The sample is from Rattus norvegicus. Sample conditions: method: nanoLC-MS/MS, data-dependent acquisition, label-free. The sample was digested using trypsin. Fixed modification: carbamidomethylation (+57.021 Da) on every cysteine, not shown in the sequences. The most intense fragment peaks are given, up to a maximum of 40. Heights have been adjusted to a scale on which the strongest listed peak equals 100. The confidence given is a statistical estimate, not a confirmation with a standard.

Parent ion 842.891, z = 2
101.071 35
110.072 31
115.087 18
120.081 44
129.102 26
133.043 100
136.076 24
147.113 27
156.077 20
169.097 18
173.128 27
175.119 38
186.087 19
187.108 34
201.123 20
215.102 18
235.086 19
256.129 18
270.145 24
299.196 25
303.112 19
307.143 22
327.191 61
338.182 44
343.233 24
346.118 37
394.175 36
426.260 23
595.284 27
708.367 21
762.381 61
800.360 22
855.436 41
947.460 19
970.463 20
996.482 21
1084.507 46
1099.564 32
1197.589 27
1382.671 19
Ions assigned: 175.119 y1 +R, 338.182 y2 +Y, 595.284 y4 +QE, 708.367 y5 +L, 855.436 y6 +F, 970.463 y7 +D, 1084.507 y8 +N, 1197.589 y9 +L, 1382.671 y11 +GQ, 303.112 b3 +AAC, 115.087 a2, 346.118 int(CGQ), 101.071 Q immonium, 120.081 F immonium, 133.043 C(cam) immonium, 136.076 Y immonium
Best hit: AACGQLNDFLQEYR (near certain)
Calculated monoisotopic mass: 1683.7675 Da
Share of listed intensity explained: 46%
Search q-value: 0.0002
Precursor neutral mass: 1683.767 Da